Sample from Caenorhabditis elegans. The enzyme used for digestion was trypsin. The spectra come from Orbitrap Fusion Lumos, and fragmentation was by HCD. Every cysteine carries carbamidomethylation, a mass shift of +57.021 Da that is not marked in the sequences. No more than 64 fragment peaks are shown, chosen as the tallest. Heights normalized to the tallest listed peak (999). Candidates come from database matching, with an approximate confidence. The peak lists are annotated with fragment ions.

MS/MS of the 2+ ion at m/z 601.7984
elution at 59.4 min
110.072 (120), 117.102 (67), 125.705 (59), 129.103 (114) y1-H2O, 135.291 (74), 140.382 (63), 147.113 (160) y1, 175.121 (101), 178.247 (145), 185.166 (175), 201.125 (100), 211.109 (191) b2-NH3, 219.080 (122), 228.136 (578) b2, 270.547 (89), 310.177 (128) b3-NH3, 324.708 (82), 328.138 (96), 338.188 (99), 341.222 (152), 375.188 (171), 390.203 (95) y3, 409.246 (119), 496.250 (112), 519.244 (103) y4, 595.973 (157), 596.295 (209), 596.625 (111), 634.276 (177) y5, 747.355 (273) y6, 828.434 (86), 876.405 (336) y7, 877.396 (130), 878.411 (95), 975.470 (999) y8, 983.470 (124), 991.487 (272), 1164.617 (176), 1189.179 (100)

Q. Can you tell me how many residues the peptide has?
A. Peptide length = 10 residues.

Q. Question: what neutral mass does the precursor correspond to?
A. It is 1201.582 Da, since (m/z − 1.00728) × 2 gives that value.

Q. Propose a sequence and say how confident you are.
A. {"VQVELDENEK": 0.99}

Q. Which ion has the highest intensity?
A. The signal at m/z 975.470 corresponds to y8, namely the last 8 residues (VELDENEK), charge 1+.

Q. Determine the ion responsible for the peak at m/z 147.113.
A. Assignment for m/z 147.113: y1, i.e. the last residue (K), charge 1+.

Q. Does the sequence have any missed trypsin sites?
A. None present.

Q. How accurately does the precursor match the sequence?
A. Calculated m/z 601.7986 implies an error of -0.3 ppm.